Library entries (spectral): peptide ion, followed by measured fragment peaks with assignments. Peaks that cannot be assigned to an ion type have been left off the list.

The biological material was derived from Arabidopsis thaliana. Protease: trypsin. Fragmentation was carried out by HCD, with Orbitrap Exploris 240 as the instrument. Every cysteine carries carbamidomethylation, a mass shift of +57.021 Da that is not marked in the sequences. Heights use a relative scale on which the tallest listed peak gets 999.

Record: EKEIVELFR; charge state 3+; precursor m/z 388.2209
120.0811 999 imm. F
158.0929 79 y1-NH3
175.1195 535 y1
185.0923 106 b3-H2O++
240.1356 191 b2-H2O
258.1453 134 b2
305.1621 128 y2-NH3
322.1887 406 y2
369.1778 172 b3-H2O
435.2724 457 y3
482.2641 310 b4-H2O
500.2720 153 b4
546.3029 270 y4-H2O
564.3151 682 y4
Match confidence: 99%

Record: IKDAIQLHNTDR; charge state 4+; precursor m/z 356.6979
110.0716 999 imm. H
175.1194 676 y1
251.1517 150 int(LH)
290.1462 113 y2
321.6519 746 y5++
378.1950 262 y6++
391.1936 192 y3
400.2557 206 a4
411.2289 155 b4-NH3
428.2473 241 b4
433.2186 418 y7-H2O++
433.7117 906 y7-NH3++
488.2130 119 y4-NH3
505.2370 740 y4
642.2960 469 y5
Match confidence: 99%